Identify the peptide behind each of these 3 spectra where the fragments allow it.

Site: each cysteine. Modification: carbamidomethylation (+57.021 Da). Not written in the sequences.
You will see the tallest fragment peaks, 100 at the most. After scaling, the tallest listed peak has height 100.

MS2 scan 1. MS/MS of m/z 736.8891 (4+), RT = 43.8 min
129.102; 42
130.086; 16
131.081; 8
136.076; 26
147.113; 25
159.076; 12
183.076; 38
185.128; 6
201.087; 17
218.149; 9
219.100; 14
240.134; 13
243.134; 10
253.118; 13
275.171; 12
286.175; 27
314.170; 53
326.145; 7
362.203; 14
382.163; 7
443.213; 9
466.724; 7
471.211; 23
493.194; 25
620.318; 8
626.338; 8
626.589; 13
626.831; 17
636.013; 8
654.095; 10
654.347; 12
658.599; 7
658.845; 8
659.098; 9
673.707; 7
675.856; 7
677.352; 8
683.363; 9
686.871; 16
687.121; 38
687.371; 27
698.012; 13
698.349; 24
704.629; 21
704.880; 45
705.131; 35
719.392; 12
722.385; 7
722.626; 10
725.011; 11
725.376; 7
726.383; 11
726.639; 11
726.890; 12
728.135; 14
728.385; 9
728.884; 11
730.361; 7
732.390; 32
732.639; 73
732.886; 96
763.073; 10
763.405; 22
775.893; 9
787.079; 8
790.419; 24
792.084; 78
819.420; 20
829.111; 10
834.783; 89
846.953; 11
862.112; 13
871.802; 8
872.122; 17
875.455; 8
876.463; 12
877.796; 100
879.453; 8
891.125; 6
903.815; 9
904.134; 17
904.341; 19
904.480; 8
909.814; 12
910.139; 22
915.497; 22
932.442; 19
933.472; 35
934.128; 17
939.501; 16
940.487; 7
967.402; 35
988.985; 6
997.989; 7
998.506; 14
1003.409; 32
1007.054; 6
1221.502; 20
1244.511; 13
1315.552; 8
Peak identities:
m/z 147.113: y1 +K
m/z 218.149: y2 +A
m/z 275.171: y3 +G
m/z 362.203: y4 +S
m/z 932.442: y11
m/z 466.724: y11²⁺
m/z 620.318: y14²⁺ +PPL
m/z 846.953: y18²⁺
m/z 636.013: y20³⁺ +GR
m/z 673.707: y21³⁺ +L
m/z 719.392: y22³⁺ +H
m/z 763.073: y23³⁺ +M
m/z 792.084: y24³⁺ +S
m/z 834.783: y25³⁺ +K
m/z 877.796: y26³⁺ +E
m/z 658.599: y26⁴⁺
m/z 915.497: y27³⁺ +L
m/z 686.871: y27⁴⁺
m/z 704.629: y28⁴⁺ +A
m/z 201.087: b2 +(+42.01)-SA
m/z 314.170: b3 +L
m/z 443.213: b4 +E
m/z 626.831: b11²⁺
m/z 683.363: b12²⁺ +L
m/z 1007.054: b18²⁺
m/z 129.102: y1-H2O
m/z 130.086: y1-NH3
m/z 732.886: y16-H2O²⁺
m/z 183.076: b2-H2O
m/z 286.175: a3
m/z 732.390: p-H2O⁴⁺
m/z 732.639: p-NH3⁴⁺
m/z 185.128: internal AL
m/z 243.134: internal LE
m/z 658.845: y26⁴⁺ iso1
m/z 659.098: y26⁴⁺ iso2
m/z 687.121: y27⁴⁺ iso1
m/z 687.371: y27⁴⁺ iso2
m/z 704.880: y28⁴⁺ iso1
m/z 705.131: y28⁴⁺ iso2
m/z 763.405: y23³⁺ iso1
Proposed peptide: (+42.01)-SALEKSMHLGRLPSRPPLPGSGGSQSGAK
Estimated confidence: secure
Molecular formula: C125H210N40O40S; From protein: Protein phosphatase methylesterase 1 (PPME1, Q9Y570); Position in protein: 2-30

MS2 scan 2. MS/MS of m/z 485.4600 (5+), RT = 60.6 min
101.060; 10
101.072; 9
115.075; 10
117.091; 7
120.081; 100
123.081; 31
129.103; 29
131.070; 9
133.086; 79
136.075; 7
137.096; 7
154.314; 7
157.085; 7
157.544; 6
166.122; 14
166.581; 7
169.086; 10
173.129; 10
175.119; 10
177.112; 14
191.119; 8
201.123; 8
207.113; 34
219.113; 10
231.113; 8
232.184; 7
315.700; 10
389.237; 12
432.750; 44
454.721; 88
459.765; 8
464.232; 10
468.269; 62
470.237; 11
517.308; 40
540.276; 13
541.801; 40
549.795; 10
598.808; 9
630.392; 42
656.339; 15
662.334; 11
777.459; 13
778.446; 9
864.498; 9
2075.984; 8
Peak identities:
m/z 175.119: y1 +R
m/z 517.308: y4 +DKV
m/z 630.392: y5 +I
m/z 315.700: y5²⁺
m/z 777.459: y6 +F
m/z 389.237: y6²⁺
m/z 864.498: y7 +S
m/z 432.750: y7²⁺
m/z 468.269: y8²⁺ +A
m/z 541.801: y9²⁺ +F
m/z 656.339: b5
m/z 549.795: b9²⁺
m/z 598.808: b10-NH3²⁺
m/z 662.334: b11-H2O²⁺
m/z 173.129: internal SL-CO
m/z 191.119: internal FA-CO
m/z 201.123: internal SL
m/z 219.113: internal FA
m/z 101.072: Q immonium
m/z 120.081: F immonium
Proposed peptide: EREQIKSLNN(+0.98)QFASFIDKVR
Estimated confidence: uncertain
Close rivals: EREQIKSLNNQ(+0.98)FASFIDKVR, outside chance; EREQIKSLN(+0.98)NQFASFIDKVR, outside chance; EREQIKSLNNQFASFIDKVR as its M+1 isotope, outside chance
From protein: Keratin, type II cytoskeletal 1 (KRT1, P04264); Position in protein: 180-199

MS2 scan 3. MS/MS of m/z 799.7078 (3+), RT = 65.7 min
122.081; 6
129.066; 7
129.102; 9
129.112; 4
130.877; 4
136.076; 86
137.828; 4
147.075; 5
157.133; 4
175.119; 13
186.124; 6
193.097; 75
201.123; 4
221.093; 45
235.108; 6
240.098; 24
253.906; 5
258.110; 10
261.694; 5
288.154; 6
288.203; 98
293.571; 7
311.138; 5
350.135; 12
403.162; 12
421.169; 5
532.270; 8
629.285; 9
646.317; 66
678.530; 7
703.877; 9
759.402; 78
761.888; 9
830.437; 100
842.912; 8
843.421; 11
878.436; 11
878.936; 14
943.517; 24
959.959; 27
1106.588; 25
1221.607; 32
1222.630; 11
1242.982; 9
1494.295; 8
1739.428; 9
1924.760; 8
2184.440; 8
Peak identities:
m/z 175.119: y1 +R
m/z 288.203: y2 +L
m/z 532.270: y4 +ED
m/z 646.317: y5 +N
m/z 759.402: y6 +L
m/z 830.437: y7 +A
m/z 943.517: y8 +L
m/z 1106.588: y9 +Y
m/z 1221.607: y10 +D
m/z 703.877: y12²⁺ +GK
m/z 842.912: y14²⁺ +YD
m/z 878.436: y15²⁺ +A
m/z 959.959: y16²⁺ +Y
m/z 221.093: b2 +GY
m/z 350.135: b3 +E
m/z 629.285: y5-NH3
m/z 193.097: a2
m/z 186.124: internal GK
m/z 235.108: internal YA
m/z 240.098: internal EQ-H2O
m/z 258.110: internal EQ
m/z 403.162: internal YEQ-H2O
m/z 421.169: internal YEQ
m/z 136.076: Y immonium
m/z 843.421: y14²⁺ iso1
m/z 878.936: y15²⁺ iso1
Proposed peptide: GYEQYAYDGKDYLALNEDLR as its M+1 isotope
Estimated confidence: probable
Molecular formula: C107H154N26O37; From protein: HLA class I histocompatibility antigen, alpha chain G (HLA-G, P17693); Position in protein: 136-155

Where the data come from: Derived from Homo sapiens. Protein digestion was performed with trypsin. Precursors were fragmented using HCD.